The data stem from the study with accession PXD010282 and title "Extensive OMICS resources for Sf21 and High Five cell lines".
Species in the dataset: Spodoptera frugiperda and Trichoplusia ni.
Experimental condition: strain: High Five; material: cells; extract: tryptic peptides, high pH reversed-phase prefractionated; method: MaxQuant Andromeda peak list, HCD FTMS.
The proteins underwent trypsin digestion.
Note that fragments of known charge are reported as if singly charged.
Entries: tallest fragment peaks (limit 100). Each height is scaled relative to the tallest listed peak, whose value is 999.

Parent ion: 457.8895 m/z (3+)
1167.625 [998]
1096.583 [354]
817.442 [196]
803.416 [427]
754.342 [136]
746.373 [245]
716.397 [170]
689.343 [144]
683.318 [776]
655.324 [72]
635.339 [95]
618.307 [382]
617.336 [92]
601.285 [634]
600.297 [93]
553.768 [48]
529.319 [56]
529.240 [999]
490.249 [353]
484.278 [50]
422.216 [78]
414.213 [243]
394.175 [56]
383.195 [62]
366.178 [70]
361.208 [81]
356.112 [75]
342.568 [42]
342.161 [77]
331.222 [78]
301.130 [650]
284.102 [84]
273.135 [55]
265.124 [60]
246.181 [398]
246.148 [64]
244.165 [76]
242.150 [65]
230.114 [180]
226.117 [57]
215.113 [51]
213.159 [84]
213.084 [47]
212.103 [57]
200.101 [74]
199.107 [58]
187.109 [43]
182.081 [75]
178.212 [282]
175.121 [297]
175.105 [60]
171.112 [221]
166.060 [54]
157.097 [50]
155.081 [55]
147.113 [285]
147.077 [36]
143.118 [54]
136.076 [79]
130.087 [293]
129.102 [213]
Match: YHLDPGAQEDVK
Assignment confidence: 99%
Formula: C60H90N16O21
Monoisotopic mass: 1370.6466 Da
Mass error: +0.0 ppm
Bonds covered: 10 of 11
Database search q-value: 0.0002
Order taken from the database: Y1-H2
Matched peaks: y1-H2O 129.10; y1-NH3 130.09; immonium Y 136.08; y1 147.11; int(PG) 155.08; int(AQ) 200.10; int(PGA) 226.12; y2 246.18; b4^2 265.12; a2 273.14; b2 301.13; b6^2 342.16; y3 361.21; int(HLD) 366.18; int(LDPG) 383.20; b3 414.21; y8^2 422.22; y4 490.25; b4 529.24; y5-H2O 600.30; y5-NH3 601.29; y5 618.31; a6 655.32; b6 683.32; y6 689.34; y7 746.37; b7 754.34